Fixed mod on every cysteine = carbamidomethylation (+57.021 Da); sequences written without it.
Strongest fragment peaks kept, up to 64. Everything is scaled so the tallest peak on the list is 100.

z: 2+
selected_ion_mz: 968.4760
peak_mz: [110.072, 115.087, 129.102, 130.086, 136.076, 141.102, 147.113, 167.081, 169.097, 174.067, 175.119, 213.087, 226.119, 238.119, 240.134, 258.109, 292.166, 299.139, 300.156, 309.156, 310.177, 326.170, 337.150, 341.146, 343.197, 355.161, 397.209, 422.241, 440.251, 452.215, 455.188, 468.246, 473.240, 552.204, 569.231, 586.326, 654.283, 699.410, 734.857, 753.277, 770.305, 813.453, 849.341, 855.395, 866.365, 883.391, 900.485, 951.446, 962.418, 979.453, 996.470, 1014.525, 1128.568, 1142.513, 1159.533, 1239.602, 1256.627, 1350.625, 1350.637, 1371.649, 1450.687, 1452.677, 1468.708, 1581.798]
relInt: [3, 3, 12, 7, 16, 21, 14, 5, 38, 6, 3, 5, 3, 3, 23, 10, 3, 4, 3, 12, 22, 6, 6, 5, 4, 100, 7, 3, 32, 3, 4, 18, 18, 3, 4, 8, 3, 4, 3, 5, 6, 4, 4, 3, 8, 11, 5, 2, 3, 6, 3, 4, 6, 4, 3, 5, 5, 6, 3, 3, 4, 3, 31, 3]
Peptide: PAADLPDQNNSNLLYYK
Assignment confidence: very high
Modifications: none | Chemical formula: C86H130N22O29 | Theoretical neutral mass: 1934.9374 Da | Measured neutral mass: 1934.937 Da
Identified fragments:
129.102 y1-H2O
130.086 y1-NH3
136.076 immonium Y
141.102 a2
147.113 y1
169.097 b2
213.087 int. PD
240.134 b3
258.109 int. AAD
292.166 y2-H2O
300.156 int. ADL
310.177 y2
326.170 int. DLP
337.150 b4-H2O
341.146 int. PDQ
355.161 b4
397.209 int. ADLP
440.251 a5
455.188 int. PDQN
468.246 b5
473.240 y3
569.231 int. PDQNN
586.326 y4
699.410 y5
734.857 y12++
813.453 y6
900.485 y7
1014.525 y8
1128.568 y9
1239.602 y10-NH3
1256.627 y10
1350.625 b13
1371.649 y11
1450.687 y12-H2O
1468.708 y12
1581.798 y13

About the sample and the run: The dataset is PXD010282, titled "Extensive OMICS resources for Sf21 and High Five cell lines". Organisms in this study: Spodoptera frugiperda and Trichoplusia ni. Experimental condition: strain: Sf21; material: cells; extract: tryptic peptides, high pH reversed-phase prefractionated; method: MaxQuant Andromeda peak list, HCD FTMS. The proteins underwent trypsin digestion. Processing: isotope clusters collapsed and converted to charge 1; other peaks left as measured.